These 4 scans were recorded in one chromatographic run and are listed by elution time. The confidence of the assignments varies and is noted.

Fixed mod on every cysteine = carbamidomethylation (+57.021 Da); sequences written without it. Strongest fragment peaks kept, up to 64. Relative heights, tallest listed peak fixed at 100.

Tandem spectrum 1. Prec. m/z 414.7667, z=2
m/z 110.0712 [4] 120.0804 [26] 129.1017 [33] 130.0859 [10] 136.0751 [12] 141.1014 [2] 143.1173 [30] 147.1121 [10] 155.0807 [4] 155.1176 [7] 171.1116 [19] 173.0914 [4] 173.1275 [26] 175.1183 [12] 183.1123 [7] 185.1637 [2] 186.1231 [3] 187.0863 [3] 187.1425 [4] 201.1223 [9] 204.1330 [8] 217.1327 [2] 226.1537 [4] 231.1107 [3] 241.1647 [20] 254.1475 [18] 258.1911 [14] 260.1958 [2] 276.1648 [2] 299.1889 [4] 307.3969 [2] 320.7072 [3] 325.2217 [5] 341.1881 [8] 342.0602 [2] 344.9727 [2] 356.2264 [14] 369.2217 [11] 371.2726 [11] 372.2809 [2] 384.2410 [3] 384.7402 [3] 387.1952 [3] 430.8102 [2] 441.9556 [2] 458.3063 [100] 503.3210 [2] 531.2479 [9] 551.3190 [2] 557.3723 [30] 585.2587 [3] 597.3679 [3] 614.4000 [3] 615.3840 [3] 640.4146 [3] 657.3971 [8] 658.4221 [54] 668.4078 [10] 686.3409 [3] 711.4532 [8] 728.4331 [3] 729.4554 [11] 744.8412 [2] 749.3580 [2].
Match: [+42.0106]-GATVVVIK
Estimated confidence: 45%
Lower-ranked matches: anything else 55%
Fragment ions: 147.11 y1; 260.20 y2; 129.10 y1-H2O; 130.09 y1-NH3; 551.32 b6-H2O

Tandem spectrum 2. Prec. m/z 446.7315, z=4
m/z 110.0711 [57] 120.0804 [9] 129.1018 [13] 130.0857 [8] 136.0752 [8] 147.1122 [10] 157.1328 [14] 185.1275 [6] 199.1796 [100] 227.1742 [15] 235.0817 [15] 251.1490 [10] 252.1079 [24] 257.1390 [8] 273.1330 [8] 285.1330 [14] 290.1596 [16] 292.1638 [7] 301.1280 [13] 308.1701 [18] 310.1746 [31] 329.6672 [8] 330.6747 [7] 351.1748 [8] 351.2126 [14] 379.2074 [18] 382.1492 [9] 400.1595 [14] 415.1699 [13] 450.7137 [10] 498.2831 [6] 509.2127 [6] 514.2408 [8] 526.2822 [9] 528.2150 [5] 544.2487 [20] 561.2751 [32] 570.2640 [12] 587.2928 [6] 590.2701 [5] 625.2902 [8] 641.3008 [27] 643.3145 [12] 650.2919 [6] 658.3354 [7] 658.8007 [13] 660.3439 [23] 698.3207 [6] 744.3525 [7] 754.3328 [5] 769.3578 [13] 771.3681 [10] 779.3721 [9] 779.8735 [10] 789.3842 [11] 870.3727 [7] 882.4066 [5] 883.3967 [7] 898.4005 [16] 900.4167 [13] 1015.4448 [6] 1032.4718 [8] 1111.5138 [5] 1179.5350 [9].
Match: IIAGLHFDQEVNHYK
Estimated confidence: 99%
Lower-ranked matches: nothing close
Calculated monoisotopic mass: 1782.9053 Da
Protein's organism: Homo sapiens
Fragment ions: 147.11 y1; 310.17 y2; 561.28 y4; 660.34 y5; 330.67 y5^2; 789.38 y6; 1032.47 y8; 1179.54 y9; 590.27 y9^2; 658.80 y10^2; 779.37 y13^2; 227.17 b2; 129.10 y1-H2O; 130.09 y1-NH3; 292.16 y2-H2O; 544.25 y4-NH3; 643.31 y5-NH3; 771.37 y6-H2O; 900.42 y7-NH3; 450.71 y7-NH3^2; 1015.44 y8-NH3; 650.29 y10-NH3^2; 199.18 a2; 157.13 internal IA-CO; 185.13 internal IA; 251.15 internal LH; 252.11 internal NH; 257.14 internal HF-CO; 273.13 internal HY-CO; 285.13 internal HF; 301.13 internal HY; 308.17 internal GLH; 351.17 internal VNH; 379.21 internal AGLH; 400.16 internal HFD; 415.17 internal NHY; 514.24 internal VNHY; 528.22 internal HFDQ; 110.07 Imm-H; 120.08 Imm-F; 136.08 Imm-Y; 779.87 y13^2 M+1

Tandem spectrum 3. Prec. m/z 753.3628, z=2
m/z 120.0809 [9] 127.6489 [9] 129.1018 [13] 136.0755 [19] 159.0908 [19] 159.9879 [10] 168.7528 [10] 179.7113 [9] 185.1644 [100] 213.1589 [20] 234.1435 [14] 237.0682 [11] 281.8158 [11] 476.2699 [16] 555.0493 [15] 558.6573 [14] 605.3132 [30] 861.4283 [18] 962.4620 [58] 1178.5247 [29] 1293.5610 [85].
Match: VLDSEDEIEELSK
Estimated confidence: 99%
Lower-ranked matches: nothing close
Calculated monoisotopic mass: 1504.7144 Da
Protein's organism: Homo sapiens
Fragment ions: 234.14 y2; 476.27 y4; 605.31 y5; 962.46 y8; 1178.52 y10; 1293.56 y11; 213.16 b2; 129.10 y1-H2O; 185.16 a2

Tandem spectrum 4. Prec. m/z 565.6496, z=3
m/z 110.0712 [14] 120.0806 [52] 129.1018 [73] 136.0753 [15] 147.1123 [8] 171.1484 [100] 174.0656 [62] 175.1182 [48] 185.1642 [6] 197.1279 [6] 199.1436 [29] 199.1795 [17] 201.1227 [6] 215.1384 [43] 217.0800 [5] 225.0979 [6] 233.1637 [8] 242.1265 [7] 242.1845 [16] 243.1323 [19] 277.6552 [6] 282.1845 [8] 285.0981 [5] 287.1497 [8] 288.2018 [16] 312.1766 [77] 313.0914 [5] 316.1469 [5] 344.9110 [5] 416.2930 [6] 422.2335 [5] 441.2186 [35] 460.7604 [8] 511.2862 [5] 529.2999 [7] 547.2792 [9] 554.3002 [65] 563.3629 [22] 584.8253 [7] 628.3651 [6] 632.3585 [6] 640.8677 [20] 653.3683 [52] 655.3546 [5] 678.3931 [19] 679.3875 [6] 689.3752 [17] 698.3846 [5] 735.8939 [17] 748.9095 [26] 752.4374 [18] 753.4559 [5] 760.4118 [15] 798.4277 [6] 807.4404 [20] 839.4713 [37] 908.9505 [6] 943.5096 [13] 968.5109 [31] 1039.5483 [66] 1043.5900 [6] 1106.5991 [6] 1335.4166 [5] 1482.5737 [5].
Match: VVTDLKAESVVLEHR
Estimated confidence: 99%
Lower-ranked matches: nothing close
Calculated monoisotopic mass: 1693.9363 Da
Protein's organism: Homo sapiens
Fragment ions: 175.12 y1; 312.18 y2; 441.22 y3; 554.30 y4; 277.66 y4^2; 653.37 y5; 752.44 y6; 839.47 y7; 968.51 y8; 1039.55 y9; 640.87 y11^2; 698.38 y12^2; 748.91 y13^2; 199.14 b2; 943.51 b9; 632.36 y11-NH3^2; 689.38 y12-H2O^2; 171.15 a2; 201.12 internal VT; 215.14 internal LE-CO; 217.08 internal TD; 242.18 internal LK; 243.13 internal LE; 316.15 internal VTD; 110.07 Imm-H

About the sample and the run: Organism: Homo sapiens. The experiment used HCD for fragmentation.